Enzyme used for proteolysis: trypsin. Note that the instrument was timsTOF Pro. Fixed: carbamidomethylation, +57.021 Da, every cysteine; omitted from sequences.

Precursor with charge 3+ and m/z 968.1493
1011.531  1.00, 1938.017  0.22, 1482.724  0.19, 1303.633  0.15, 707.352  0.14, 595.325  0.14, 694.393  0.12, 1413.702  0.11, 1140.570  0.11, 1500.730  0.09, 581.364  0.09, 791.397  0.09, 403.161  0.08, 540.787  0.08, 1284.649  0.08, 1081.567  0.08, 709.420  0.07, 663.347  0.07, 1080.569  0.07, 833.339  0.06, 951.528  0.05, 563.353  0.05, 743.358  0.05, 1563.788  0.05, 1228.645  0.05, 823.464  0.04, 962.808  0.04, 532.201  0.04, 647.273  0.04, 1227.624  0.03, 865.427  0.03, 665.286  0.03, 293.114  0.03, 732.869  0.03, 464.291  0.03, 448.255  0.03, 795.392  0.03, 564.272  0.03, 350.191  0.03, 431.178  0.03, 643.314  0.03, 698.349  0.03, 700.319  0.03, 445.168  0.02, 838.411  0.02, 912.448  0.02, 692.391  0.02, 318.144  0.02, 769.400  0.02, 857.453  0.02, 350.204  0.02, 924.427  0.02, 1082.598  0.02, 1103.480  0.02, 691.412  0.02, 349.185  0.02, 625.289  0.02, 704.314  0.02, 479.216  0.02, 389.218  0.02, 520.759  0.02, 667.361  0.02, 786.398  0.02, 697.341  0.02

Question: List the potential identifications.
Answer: {"IGPLTVQNQEFGESVYEPGYVFVMAK": "99%"}

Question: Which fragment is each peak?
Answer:
y9: 1011.531
b14-H2O: 1482.724
y11: 1303.633
y5: 595.325
y6: 694.393
b13: 1413.702
y10: 1140.570
b14: 1500.730
b6: 581.364
b12: 1284.649
b10 iso1: 1081.567
b7: 709.420
internal PGYVFV: 663.347
b10: 1080.569
b9: 951.528
b6-H2O: 563.353
b8: 823.464
b11: 1227.624
internal YE: 293.114
b5-H2O: 464.291
y4: 448.255
y11-H2O²⁺: 643.314
y15²⁺: 838.411
b7-NH3: 692.391
internal PGY: 318.144
y7: 857.453
b7-H2O: 691.412
y3: 349.185

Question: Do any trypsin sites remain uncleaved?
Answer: Missed cleavages: none.

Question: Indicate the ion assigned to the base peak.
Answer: The identity of the m/z 1011.531 peak is y9: the last 9 residues (PGYVFVMAK), charge 1+.